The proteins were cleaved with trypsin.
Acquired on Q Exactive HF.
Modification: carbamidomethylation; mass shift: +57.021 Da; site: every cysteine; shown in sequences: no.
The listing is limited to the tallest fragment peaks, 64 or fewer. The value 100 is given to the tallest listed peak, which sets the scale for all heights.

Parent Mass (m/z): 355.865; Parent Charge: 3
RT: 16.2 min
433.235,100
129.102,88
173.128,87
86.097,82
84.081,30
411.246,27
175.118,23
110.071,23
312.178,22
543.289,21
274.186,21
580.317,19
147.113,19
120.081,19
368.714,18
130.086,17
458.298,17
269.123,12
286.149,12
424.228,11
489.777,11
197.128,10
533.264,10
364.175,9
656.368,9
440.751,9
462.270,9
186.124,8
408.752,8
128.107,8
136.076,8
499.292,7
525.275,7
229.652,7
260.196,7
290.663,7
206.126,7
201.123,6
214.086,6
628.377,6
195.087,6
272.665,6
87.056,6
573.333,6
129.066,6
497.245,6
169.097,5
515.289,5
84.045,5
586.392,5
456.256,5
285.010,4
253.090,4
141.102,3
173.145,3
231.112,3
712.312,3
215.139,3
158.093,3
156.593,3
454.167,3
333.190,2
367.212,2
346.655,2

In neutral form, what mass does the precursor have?
That works out to 1064.573 Da: (m/z − 1.00728) × 3.

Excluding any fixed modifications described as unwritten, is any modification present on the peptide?
Negative.

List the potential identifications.
1) SIERPGGPPR (99%)

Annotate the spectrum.
175.118 y1+
580.317 y6+
290.663 y6++
368.714 y7++
433.235 y8++
489.777 y9++
201.123 b2+
158.093 y1-NH3+
424.228 y8-H2O++
173.128 a2+
84.045 imm. E-H2O
86.097 imm. L/I

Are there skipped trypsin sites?
No, none.

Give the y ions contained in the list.
y1, y6, y7, y8 and y9.

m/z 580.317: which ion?
m/z 580.317, ion y6+, the last 6 residues (PGGPPR), charge 1+.

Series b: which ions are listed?
b2.